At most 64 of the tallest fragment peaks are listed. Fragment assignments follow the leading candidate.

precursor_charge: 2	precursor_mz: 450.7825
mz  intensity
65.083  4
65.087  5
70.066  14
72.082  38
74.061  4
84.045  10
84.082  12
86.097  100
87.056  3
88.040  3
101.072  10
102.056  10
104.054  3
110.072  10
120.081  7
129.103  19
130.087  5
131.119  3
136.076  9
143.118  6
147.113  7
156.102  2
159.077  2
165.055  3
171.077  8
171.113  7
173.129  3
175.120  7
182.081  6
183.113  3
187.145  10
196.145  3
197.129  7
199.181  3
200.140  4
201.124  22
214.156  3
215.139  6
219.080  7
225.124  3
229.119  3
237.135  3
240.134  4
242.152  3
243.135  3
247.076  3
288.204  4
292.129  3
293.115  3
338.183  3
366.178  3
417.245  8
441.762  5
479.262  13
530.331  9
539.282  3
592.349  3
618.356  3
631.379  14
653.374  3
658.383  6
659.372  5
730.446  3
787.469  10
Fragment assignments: 175.120 [y1 +R]; 417.245 [y3 +IE]; 530.331 [y4 +I]; 631.379 [y5 +T]; 730.446 [y6 +V]; 787.469 [y7 +G]; 171.113 [b2 +LG]; 143.118 [a2]; 72.082 [immonium V]; 74.061 [immonium T]; 84.045 [immonium E-H2O]; 86.097 [immonium L/I]; 102.056 [immonium E]
Hits:
1) LGVTIIER (very high, 99%)
PTMs: none
Molecular formula: C40H73N11O12
Precursor mass error: +7.1 ppm
Explained intensity: 44%
Backbone bonds with an ion: 6 of 7
Neutral mass: 899.550 Da

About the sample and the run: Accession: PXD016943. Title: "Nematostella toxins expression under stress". Sample origin: Nematostella vectensis. Recorded for this sample: material: whole polyps (3 females pooled); strain: North Carolina population; treatment: control (20 °C, normal conditions). The peptides come from proteins digested with trypsin. Spectra from Q Exactive, fragmentation method HCD.